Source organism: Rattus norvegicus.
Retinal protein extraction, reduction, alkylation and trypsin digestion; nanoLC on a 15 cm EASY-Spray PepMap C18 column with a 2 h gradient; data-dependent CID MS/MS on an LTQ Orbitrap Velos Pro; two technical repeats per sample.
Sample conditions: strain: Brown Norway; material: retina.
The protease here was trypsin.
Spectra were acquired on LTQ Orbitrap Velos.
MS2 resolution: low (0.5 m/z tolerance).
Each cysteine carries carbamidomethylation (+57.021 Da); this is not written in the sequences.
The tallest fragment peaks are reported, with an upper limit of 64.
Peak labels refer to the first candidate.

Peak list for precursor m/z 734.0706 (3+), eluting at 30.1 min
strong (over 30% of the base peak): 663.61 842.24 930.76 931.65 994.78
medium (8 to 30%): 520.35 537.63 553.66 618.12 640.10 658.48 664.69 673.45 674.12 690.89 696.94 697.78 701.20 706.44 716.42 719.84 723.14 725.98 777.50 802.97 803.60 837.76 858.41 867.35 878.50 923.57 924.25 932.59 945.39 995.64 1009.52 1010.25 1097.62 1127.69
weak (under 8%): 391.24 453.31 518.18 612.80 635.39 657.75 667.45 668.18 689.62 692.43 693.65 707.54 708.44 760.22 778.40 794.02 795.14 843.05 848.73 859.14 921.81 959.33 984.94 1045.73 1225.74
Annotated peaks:
- y8, 945.39
- y14++, 794.02
- y15++, 837.76
- y17++, 930.76
- y18++, 994.78
- y18+++, 663.61
- b11, 1127.69
- b13++, 692.43
- b7 or y19+++, 701.20
Assignment: VLKGESSLEALKQELQGSQR
Est. probability: 0.90
Formula: C93H162N28O33
Monoisotopic mass: 2199.1859 Da
Mass error: +1.8 ppm
Share of listed intensity explained: 34%
Neutral mass: 2199.190 Da
Residues whose order the peaks leave open: V1-L2, G4-E5, S7-L11, E14-R20